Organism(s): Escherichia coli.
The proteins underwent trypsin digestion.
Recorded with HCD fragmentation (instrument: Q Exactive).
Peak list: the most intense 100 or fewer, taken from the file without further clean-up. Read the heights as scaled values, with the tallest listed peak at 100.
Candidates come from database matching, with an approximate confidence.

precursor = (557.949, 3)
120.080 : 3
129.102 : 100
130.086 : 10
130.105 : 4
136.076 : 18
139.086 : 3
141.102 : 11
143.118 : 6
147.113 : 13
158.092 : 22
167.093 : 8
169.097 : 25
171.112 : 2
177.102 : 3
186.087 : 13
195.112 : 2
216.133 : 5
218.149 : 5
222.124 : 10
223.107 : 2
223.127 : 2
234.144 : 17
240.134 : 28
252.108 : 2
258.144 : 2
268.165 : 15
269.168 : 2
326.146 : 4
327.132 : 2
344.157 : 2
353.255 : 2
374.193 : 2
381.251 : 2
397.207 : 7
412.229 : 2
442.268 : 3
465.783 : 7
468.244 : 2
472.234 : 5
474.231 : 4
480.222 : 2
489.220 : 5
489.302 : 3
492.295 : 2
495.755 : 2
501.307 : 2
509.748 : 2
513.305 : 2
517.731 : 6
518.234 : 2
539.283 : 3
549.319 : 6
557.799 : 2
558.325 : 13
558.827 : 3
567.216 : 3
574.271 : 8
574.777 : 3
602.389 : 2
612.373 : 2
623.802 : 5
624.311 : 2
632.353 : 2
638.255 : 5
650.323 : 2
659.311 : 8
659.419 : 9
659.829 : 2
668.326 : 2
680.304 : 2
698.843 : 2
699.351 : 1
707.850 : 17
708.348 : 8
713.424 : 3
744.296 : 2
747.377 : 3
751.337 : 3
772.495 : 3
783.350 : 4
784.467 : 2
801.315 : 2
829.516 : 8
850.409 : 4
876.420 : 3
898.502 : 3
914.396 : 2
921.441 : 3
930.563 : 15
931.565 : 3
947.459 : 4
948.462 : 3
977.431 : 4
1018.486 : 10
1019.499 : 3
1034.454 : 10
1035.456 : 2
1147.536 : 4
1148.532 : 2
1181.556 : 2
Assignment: EKPAVLGH(cam)DEAAYSK
Chance of being right: 0.90
Mods: carbamidomethylation on H8; Molecular formula: C73H114N20O25; Source protein: Peptidoglycan-associated lipoprotein (pal, P0A913); Residues: 151-165; Organism: Escherichia coli; Stretches of unproven order: E1-K2, P3-A4
Fragment matches: y1-H2O = 129.102, y1-NH3 = 130.086, y1-H2O 13C = 130.105, immonium Y = 136.076, y1 = 147.113, b3-H2O 2+ = 169.097, y2-H2O = 216.133, y2 = 234.144, b2-H2O = 240.134, b2 = 258.144, internal-PAV = 268.165, internal-PAV 13C = 269.168, internal-PAVL = 381.251, y3 = 397.207, y4 = 468.244, y13 3+ = 472.234, internal-LGH(cam)D = 480.222, y8 2+ = 489.220, y9 2+ = 517.731, y9 2+ 13C = 518.234, y5 = 539.283, y10 2+ = 574.271, y10 2+ 13C = 574.777, y11 2+ = 623.802, internal-PAVLGH(cam) = 632.353, y6 = 668.326, y13-H2O 2+ = 698.843, y13 2+ = 707.850, y13 2+ 13C = 708.348, y7 = 783.350, y8 = 977.431, y9 = 1034.454, y9 13C = 1035.456, y10 = 1147.536, y10 13C = 1148.532